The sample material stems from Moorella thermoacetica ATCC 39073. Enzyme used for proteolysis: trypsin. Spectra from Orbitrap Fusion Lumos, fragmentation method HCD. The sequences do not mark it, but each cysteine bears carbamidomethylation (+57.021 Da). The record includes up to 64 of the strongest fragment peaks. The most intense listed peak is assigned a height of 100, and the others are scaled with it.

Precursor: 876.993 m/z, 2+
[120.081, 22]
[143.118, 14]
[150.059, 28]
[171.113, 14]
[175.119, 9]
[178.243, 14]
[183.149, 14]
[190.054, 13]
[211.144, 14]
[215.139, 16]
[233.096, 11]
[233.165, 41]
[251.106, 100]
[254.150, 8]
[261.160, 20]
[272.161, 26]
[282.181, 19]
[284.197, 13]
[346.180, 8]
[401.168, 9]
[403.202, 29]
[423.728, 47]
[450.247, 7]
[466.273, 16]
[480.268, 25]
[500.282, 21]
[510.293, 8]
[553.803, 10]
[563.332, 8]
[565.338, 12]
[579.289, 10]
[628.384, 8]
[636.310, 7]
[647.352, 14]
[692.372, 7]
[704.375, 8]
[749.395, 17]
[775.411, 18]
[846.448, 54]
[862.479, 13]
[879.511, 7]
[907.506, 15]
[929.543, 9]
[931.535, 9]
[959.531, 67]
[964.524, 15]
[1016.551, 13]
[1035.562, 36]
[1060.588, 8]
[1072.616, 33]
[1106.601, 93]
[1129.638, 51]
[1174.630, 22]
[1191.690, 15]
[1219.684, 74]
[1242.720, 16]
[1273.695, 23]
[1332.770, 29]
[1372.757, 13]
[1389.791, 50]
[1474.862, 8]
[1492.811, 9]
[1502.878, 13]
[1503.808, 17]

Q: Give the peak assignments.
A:
| m/z | ion |
|---|---|
| 150.059 | y1 +M |
| 251.106 | y2 +T |
| 1492.811 | y15 |
| 261.160 | b2 +LF |
| 907.506 | b8 |
| 964.524 | b9 +G |
| 1035.562 | b10 +A |
| 1106.601 | b11 +A |
| 553.803 | b11++ |
| 1219.684 | b12 +L |
| 1332.770 | b13 +I |
| 1389.791 | b14 +G |
| 1502.878 | b15 +L |
| 233.096 | y2-H2O |
| 346.180 | y3-H2O |
| 403.202 | y4-H2O |
| 233.165 | a2 |
| 879.511 | a8 |
| 1191.690 | a12 |
| 143.118 | internal AV-CO |
| 171.113 | internal AV |
| 183.149 | internal PL-CO |
| 211.144 | internal PL |
| 215.139 | internal LT |
| 254.150 | internal GLT-H2O |
| 272.161 | internal GLT |
| 282.181 | internal PLA |
| 284.197 | internal LAV |
| 510.293 | internal PLAVE |
| 647.352 | internal PLAVEH |
| 120.081 | Imm-F |

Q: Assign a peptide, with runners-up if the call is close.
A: LFPLAVEHGAALIGLTM
How sure: 0.99

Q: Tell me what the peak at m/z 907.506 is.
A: That peak, m/z 907.506, is b8: the first 8 residues (LFPLAVEH), charge 1+.

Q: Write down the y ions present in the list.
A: y1, y2 and y15.

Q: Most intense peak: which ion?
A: Peak at m/z 251.106, assigned y2: the last 2 residues (TM), charge 1+.

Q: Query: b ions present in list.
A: b2, b8, b9, b10, b11, b12, b13, b14 and b15.